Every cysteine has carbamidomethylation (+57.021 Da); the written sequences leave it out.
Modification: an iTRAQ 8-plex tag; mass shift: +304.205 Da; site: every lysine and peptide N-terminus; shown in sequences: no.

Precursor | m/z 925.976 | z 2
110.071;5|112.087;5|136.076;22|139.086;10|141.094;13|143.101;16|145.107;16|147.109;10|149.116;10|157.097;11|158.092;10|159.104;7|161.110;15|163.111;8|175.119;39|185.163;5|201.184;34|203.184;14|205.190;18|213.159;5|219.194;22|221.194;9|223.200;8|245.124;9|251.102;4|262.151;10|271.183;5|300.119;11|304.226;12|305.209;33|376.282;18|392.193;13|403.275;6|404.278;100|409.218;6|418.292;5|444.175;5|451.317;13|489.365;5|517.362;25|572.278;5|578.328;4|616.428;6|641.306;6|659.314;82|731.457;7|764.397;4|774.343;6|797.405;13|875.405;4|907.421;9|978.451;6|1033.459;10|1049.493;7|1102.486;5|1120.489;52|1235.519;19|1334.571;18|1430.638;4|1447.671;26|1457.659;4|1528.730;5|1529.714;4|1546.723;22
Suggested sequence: VIVDSGTTDSYFSR
Confidence: firm, 99%
Modifications: only the fixed ones
Formula: C74[13C]7H127N20[15N]O28
Monoisotopic mass: 1849.9365 Da
Backbone bonds with an ion: 11 of 13
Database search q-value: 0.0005
Protein match: Peptidase A1 domain-containing protein (PHATRDRAFT_46389, B7G120)
Residues: 365-378
Taxon: Phaeodactylum tricornutum
Measured neutral mass: 1849.937 Da
Order not shown by the fragments: G6-T8
Fragment annotation:
175.119  y1
262.151  y2
409.218  y3
572.278  y4
659.314  y5
774.343  y6
1033.459  y9
1120.489  y10
1235.519  y11
1334.571  y12
1447.671  y13
404.278  b1
517.362  b2
616.428  b3
731.457  b4
158.092  y1-NH3
245.124  y2-NH3
392.193  y3-NH3
641.306  y5-H2O
1102.486  y10-H2O
1430.638  y13-NH3
376.282  a1
489.365  a2
185.163  internal IV-CO
213.159  internal IV
251.102  internal SY
112.087  Imm-R-NH3
136.076  Imm-Y

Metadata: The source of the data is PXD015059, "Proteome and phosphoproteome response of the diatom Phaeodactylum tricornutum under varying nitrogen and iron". The sample under study is from Phaeodactylum tricornutum. Recorded for this sample: material: cells. The digesting enzyme was trypsin. Measured on LTQ Orbitrap Velos.